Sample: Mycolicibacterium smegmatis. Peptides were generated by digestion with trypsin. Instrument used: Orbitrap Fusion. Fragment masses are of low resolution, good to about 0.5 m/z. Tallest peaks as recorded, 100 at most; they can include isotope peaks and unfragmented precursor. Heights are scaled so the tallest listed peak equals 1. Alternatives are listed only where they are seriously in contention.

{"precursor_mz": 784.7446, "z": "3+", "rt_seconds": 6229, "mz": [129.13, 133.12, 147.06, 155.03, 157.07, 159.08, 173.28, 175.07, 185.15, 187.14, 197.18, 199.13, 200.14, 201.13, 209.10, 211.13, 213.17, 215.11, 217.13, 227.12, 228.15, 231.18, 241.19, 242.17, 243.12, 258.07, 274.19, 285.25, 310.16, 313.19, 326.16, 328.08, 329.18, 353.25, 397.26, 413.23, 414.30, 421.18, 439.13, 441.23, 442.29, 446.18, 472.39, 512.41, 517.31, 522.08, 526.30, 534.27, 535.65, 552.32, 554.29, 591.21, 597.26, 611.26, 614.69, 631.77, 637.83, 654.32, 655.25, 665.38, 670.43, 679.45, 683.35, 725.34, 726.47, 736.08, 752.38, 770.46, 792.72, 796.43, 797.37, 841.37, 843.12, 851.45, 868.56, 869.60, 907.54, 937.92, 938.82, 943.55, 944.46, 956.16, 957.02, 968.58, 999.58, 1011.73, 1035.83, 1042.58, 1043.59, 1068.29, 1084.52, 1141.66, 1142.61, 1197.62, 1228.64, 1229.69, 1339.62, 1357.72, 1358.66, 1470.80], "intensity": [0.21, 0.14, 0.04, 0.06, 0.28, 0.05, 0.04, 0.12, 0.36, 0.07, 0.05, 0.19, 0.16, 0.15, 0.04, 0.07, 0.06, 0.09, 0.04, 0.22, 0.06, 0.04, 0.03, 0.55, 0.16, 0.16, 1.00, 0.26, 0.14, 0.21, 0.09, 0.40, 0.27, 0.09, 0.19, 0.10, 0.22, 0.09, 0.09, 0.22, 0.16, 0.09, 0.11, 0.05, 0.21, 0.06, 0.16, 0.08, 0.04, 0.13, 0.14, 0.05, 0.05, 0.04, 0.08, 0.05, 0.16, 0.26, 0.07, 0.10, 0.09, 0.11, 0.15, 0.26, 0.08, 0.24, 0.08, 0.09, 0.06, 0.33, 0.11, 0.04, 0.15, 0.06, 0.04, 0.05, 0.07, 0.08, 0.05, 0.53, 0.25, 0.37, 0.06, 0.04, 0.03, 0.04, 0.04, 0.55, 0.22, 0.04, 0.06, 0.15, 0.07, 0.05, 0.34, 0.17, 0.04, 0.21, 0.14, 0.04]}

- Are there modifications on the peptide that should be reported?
  No modifications to list.

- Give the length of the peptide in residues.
  Peptide length = 23 residues.

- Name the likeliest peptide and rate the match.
  1. LAGAEPETLLESVVFAAHAGDVR [99%]

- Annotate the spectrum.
  y1 = 175.07, b2 = 185.15, b3 = 242.17, y2 = 274.19, a4 = 285.25, b4 = 313.19, y6^2+ = 328.08, a5 = 414.30, y4 = 446.18, y9^2+ = 472.39, y5 = 517.31, y18^3+ = 637.83, y6 = 654.32, y6 M+1 = 655.25, y13-H2O^2+ = 670.43, y13^2+ = 679.45, y7 = 725.34, y7 M+1 = 726.47, y14^2+ = 736.08, y15^2+ = 792.72, y8 = 796.43, y8 M+1 = 797.37, y16^2+ = 843.12, y17^2+ = 907.54, y9 = 943.55, y9 M+1 = 944.46, y18^2+ = 956.16, y10 = 1042.58, y10 M+1 = 1043.59, y21^2+ = 1084.52, y11 = 1141.66, y11 M+1 = 1142.61, y12 = 1228.64, y12 M+1 = 1229.69, y13 = 1357.72, y13 M+1 = 1358.66, y14 = 1470.80

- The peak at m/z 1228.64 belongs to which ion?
  m/z 1228.64 is y12: the last 12 residues (SVVFAAHAGDVR), charge 1+.